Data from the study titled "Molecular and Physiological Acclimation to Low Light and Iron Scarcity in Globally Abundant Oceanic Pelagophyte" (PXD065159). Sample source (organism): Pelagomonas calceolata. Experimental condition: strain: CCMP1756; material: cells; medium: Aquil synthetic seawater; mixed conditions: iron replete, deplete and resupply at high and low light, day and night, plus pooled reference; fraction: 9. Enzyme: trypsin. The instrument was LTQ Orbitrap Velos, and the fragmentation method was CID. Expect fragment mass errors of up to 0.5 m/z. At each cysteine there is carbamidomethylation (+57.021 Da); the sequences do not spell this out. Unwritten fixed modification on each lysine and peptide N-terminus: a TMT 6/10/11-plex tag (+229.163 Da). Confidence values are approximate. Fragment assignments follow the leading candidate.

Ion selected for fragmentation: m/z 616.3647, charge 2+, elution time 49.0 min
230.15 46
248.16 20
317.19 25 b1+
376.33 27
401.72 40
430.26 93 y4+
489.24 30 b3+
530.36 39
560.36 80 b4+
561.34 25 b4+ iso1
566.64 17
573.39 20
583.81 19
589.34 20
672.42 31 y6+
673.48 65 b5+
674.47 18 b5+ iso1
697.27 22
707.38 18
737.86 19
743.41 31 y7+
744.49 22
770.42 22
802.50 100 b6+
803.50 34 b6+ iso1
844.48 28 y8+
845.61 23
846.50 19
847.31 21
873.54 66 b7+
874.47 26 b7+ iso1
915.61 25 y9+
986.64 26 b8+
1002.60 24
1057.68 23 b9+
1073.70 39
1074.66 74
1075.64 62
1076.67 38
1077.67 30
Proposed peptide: SATALEALAR
Chance of being right: 99%
Formula: C50[13C]4H95N14[15N]O17
Calculated mass: 1230.7135 Da
Precursor mass error: +1.1 ppm
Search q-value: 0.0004
Precursor neutral mass: 1230.715 Da
Residues whose order the peaks leave open: none